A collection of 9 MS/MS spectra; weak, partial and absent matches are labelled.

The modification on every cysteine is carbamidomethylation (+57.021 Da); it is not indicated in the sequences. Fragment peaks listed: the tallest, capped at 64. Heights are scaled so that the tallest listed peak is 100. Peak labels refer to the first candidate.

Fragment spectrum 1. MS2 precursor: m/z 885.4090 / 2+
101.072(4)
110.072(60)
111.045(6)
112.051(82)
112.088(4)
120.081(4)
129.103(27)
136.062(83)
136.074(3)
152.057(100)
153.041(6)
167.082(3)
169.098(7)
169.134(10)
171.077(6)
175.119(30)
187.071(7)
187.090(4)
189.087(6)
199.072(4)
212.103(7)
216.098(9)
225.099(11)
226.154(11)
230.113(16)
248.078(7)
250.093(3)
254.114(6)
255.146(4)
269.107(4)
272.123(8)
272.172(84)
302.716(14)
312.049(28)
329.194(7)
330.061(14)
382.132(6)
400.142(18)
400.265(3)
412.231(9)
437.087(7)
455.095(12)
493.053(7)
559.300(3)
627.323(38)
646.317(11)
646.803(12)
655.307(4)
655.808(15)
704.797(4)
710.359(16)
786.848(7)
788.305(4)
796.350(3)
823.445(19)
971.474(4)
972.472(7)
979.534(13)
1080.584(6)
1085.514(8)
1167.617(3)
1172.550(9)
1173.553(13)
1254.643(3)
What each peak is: y1 = 175.119, y2 = 272.172, y3 = 329.194, y6 = 627.323, b2 = 189.087, y2-17 = 255.146, y7-98 = 710.359, y8-98 = 823.445, y10-98 = 979.534, y11-98 = 1080.584, y12-98 = 1167.617, y13-98 = 1254.643, b2-18 = 171.077, b3-18 = 272.123, immonium Q = 101.072, immonium R-17 = 112.088
Match: STTQSSTGVIT(ph)PSNGPR
ID confidence: 99%
Intensity explained: 27%; Species: Neurospora crassa; Order taken from the database: S1-T2, T3-T11, P12-N14

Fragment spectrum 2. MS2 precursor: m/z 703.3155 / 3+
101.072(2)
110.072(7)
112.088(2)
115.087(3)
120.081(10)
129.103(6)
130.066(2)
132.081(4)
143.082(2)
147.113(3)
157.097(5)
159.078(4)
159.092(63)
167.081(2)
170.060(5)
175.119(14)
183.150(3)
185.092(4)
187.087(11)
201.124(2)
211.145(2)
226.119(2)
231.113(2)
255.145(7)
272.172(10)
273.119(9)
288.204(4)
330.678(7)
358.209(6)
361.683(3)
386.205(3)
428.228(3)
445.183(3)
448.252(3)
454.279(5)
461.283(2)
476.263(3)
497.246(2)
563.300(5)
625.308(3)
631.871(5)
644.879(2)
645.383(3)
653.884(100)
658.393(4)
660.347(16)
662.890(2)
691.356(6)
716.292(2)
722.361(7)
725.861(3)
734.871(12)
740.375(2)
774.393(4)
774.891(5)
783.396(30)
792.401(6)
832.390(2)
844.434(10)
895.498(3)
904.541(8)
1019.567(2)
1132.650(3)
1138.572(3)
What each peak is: y1 = 175.119, y2 = 272.172, y4 = 476.263, y5 = 563.300, y6 = 660.347, y6^2 = 330.678, y8 = 844.434, y15^2 = 832.390, b3 = 445.183, y2-17 = 255.145, y11-98 = 1138.572, y13-98^2 = 691.356, y14-98^2 = 734.871, y15-98^2 = 783.396, a2 = 231.113, internal-PS-28 = 157.097, internal-PS-18 = 167.081, internal-PS = 185.092, internal-PQ = 226.119, internal-PSSR = 428.228, immonium Q = 101.072, immonium R-17 = 112.088, immonium F = 120.081, immonium W = 159.092
Match: (pyro)-QFWPSSRPQS(ph)PSPSGFPR
ID confidence: 90%
Intensity explained: 47%; Species: Neurospora crassa; Order taken from the database: Q1-W3, P4-S10, P11-S12, G15-F16

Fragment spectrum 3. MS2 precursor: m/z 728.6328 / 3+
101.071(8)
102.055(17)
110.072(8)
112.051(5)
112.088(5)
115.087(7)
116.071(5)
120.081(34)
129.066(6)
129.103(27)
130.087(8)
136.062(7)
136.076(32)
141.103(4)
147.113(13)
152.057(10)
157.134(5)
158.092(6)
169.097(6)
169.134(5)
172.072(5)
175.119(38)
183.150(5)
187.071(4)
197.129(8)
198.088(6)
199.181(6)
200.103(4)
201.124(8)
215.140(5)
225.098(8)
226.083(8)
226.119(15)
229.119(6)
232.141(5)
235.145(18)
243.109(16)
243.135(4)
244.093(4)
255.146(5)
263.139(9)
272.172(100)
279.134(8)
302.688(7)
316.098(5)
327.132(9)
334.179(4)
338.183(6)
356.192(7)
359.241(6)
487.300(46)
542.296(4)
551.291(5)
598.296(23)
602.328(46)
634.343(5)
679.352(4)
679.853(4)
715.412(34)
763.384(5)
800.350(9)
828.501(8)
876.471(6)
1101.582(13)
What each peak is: y1 = 175.119, y3 = 359.241, y5 = 487.300, y6 = 602.328, y7 = 715.412, y8 = 828.501, b2 = 263.139, b3 = 334.179, y1-17 = 158.092, a2 = 235.145, internal-GAA = 200.103, internal-DGA = 244.093, immonium E = 102.055, immonium R-17 = 112.088, immonium Y = 136.076
Match: YVANSGS(ph)S(ph)DGEEIIDGAALR
ID confidence: 35%
Other candidates: YVANS(ph)GSS(ph)DGEEIIDGAALR, 30%; YVANS(ph)GS(ph)SDGEEIIDGAALR, 25%
Localization is not certain.
Species: Neurospora crassa

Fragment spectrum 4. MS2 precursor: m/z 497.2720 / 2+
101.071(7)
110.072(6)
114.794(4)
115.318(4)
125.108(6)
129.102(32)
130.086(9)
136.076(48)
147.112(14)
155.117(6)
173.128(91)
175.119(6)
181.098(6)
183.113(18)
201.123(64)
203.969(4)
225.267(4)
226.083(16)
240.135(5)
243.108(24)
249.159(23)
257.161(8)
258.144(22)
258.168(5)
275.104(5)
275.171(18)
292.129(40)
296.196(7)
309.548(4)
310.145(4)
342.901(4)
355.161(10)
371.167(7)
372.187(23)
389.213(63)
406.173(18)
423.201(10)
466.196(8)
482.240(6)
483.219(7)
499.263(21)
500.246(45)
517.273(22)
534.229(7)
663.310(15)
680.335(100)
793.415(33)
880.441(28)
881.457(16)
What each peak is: y1 = 147.112, y2 = 275.171, y3 = 389.213, y4 = 517.273, y5 = 680.335, y6 = 793.415, y7 = 880.441, b2 = 201.123, y1-18 = 129.102, y1-17 = 130.086, y2-18 = 257.161, y2-17 = 258.144, y3-17 = 372.187, y4-18 = 499.263, y4-17 = 500.246, y5-17 = 663.310, b2-18 = 183.113, b3-18 = 296.196, a2 = 173.128, internal-QN = 243.108, internal-YQ = 292.129, internal-QNQ = 371.167, internal-YQN = 406.173, internal-YQNQ = 534.229, immonium Q = 101.071, immonium Y = 136.076
Match: LSIYQNQK
ID confidence: 99%
Intensity explained: 82%; Species: Neurospora crassa; Order taken from the database: none

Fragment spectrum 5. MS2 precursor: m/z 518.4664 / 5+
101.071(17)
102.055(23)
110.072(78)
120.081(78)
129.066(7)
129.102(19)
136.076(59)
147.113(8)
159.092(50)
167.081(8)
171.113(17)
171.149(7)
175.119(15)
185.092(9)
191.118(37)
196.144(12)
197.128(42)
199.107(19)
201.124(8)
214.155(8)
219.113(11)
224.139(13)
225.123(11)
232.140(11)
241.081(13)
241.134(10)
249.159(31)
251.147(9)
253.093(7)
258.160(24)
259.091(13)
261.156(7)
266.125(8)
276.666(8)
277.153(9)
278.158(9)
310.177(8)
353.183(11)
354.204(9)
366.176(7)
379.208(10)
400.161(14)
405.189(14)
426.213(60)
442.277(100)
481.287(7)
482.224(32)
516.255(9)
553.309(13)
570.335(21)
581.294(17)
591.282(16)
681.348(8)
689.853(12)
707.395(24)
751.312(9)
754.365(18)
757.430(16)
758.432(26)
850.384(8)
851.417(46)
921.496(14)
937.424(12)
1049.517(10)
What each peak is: y1 = 175.119, y2 = 232.140, y4 = 442.277, y5 = 570.335, y6 = 707.395, y6^2 = 354.204, y12^2 = 689.853, y5-17 = 553.309, b2-18 = 224.139, b2-17 = 225.123, b3-18 = 353.183, b4-18 = 482.224, b5-18 = 581.294, b6-17 = 681.348, a1 = 101.071, a2 = 214.155, internal-LG = 171.113, internal-EE-18 = 241.081, internal-DH = 253.093, internal-EE = 259.091, internal-QH = 266.125, internal-DHL = 366.176, internal-FDH = 400.161, immonium E = 102.055, immonium H = 110.072, immonium F = 120.081, immonium Y = 136.076
Match: QLEEVVFDHLHATAYQHQPLGR
ID confidence: 90%
Intensity explained: 51%; Species: Neurospora crassa; Order taken from the database: Q1-L10, H11-Q16, P19-L20

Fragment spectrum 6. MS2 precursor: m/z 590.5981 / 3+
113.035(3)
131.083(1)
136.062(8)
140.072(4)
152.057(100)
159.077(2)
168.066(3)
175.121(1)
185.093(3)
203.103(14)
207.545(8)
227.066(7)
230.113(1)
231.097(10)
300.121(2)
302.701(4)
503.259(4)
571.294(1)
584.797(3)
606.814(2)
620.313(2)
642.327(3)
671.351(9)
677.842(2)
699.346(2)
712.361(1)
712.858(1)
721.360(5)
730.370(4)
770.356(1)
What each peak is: y1 = 175.121, y5 = 503.259, y7 = 671.351, y16^2 = 770.356, b2 = 231.097, y12-98^2 = 571.294, y13-98^2 = 606.814, y14-98^2 = 642.327, y15-98^2 = 677.842, y16-98^2 = 721.360, b3-18 = 300.121, a2 = 203.103, internal-SAA = 230.113
Match: TESAAASGRTS(ph)PAPSSGR
ID confidence: 65%
Other candidates: TESAAAS(ph)GRTSPAPSSGR, 15%; TESAAASGRT(ph)SPAPSSGR, 5%
Localization is not certain.
Species: Neurospora crassa

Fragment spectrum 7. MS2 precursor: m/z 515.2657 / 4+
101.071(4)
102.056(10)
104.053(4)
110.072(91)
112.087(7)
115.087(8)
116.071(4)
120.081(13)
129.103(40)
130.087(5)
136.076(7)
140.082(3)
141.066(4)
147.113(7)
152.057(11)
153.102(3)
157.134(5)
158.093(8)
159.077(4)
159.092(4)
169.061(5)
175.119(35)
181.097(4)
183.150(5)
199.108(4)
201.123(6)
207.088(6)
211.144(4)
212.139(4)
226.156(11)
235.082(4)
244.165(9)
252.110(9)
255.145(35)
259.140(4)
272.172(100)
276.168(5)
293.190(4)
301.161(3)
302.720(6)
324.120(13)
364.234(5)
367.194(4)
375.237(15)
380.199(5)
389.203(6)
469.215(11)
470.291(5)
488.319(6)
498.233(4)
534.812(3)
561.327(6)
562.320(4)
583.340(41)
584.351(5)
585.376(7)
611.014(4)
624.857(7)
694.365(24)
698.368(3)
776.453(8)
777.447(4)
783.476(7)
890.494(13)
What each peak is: y1 = 175.119, y2 = 276.168, y3 = 375.237, y4 = 488.319, y5 = 585.376, y5^2 = 293.190, y7 = 783.476, y8^2 = 470.291, y9^2 = 534.812, y10^2 = 583.340, y1-17 = 158.093, y2-17 = 259.140, y11-98^2 = 624.857, b2-18 = 169.061, b5-18 = 469.215, b7-18 = 694.365, a1 = 102.056, a2 = 159.077, internal-SGR = 301.161, immonium R-17 = 112.087
Match: EGSGRPKT(ph)PERPTPIVTR
ID confidence: 95%
Intensity explained: 29%; Species: Neurospora crassa; Order taken from the database: E1-T8, P12-T13

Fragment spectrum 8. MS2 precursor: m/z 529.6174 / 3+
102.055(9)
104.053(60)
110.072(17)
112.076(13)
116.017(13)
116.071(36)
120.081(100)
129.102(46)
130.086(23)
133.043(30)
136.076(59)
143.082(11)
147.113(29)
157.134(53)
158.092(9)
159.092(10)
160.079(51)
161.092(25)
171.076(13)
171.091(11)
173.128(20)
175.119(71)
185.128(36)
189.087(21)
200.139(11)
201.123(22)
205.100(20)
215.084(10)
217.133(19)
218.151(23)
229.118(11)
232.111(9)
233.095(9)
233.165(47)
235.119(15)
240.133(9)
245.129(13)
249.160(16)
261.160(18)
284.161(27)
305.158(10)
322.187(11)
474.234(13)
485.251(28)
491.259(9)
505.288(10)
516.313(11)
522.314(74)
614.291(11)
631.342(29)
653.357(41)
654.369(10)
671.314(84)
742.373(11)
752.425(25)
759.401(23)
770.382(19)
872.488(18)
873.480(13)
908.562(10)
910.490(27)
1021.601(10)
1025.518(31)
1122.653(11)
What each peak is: y1 = 175.119, y4 = 522.314, y5 = 653.357, y6 = 752.425, y8 = 910.490, y9 = 1025.518, b2 = 189.087, y1-17 = 158.092, y4-17 = 505.288, b2-18 = 171.076, b3-18 = 284.161, a2 = 161.092, immonium M = 104.053, immonium H = 110.072, immonium F = 120.081
Match: TSLFLDGTVMPHLR
ID confidence: 99%
Intensity explained: 35%; Species: Neurospora crassa; Order taken from the database: T1-S2, L3-L5, G7-T8, P11-L13

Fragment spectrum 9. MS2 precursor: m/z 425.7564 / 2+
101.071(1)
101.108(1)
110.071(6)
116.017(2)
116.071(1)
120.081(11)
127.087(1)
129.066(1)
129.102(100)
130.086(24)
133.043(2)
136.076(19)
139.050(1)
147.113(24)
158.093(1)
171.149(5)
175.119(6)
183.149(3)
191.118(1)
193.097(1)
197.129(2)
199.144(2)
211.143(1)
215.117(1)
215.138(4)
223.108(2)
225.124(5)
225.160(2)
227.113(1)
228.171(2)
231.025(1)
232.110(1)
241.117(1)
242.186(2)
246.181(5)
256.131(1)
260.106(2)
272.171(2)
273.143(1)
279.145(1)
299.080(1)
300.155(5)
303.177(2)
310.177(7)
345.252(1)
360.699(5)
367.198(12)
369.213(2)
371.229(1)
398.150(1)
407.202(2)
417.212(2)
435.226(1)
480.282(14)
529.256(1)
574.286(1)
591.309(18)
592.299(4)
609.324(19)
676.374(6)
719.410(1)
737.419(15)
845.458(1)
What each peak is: y1 = 147.113, y2 = 310.177, y3 = 367.198, y4 = 480.282, y5 = 609.324, y6 = 737.419, y6^2 = 369.213, b2 = 242.186, b3 = 371.229, y1-18 = 129.102, y1-17 = 130.086, y5-18 = 591.309, y5-17 = 592.299, y6-18 = 719.410, y6-17^2 = 360.699, b2-17 = 225.160, internal-ELG = 300.155, immonium K = 101.108, immonium Y = 136.076
Match: LKELGYK
ID confidence: 99%
Intensity explained: 73%; Species: Neurospora crassa; Order taken from the database: none

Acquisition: This sample is of Neurospora crassa origin. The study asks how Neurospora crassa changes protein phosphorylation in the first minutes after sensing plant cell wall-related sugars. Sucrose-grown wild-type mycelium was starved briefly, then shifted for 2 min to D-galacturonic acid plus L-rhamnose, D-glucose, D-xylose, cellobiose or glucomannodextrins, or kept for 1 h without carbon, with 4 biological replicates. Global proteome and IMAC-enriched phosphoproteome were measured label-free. Protease: trypsin. Note that the instrument was Q Exactive.